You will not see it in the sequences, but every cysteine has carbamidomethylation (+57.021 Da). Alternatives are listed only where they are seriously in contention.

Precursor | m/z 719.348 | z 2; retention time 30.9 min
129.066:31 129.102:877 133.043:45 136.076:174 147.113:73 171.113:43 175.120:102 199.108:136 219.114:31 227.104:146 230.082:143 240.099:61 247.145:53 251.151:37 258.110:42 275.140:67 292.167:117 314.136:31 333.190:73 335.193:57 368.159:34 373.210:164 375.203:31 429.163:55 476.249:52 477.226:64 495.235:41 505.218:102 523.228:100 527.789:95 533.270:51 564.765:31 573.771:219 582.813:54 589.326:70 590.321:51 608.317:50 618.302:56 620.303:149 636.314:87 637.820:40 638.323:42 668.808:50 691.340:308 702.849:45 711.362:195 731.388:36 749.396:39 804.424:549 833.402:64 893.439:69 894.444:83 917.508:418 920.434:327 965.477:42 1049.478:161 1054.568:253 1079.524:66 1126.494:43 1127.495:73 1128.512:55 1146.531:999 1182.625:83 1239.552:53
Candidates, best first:
* YKPESDELTAER	near certain, 99%
Mods: none; Chemical formula: C61H96N16O24; Intensity explained: 33%; Organism: Zalophus californianus
Matched peaks:
1146.53 y10+
920.43 y8+
573.77 y10++
136.08 imm Y
1049.48 y9+
292.17 b2+
175.12 y1+
589.33 y5+
275.14 b2-NH3+
833.40 y7+
429.16 internal PESD
1128.51 y10-H2O+
476.25 y4+
638.32 y11++ isotope
637.82 y11++
375.20 y3+
314.14 internal PES
564.77 y10-H2O++

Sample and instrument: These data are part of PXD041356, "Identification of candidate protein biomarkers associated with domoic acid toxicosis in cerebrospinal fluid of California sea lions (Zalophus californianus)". Organism of origin: Zalophus californianus. Experimental condition: material: cerebrospinal fluid; setting: stranded animals in rehabilitation, collected post-mortem. Cleavage enzyme: trypsin. What were the spectra measured on? Orbitrap Fusion Lumos.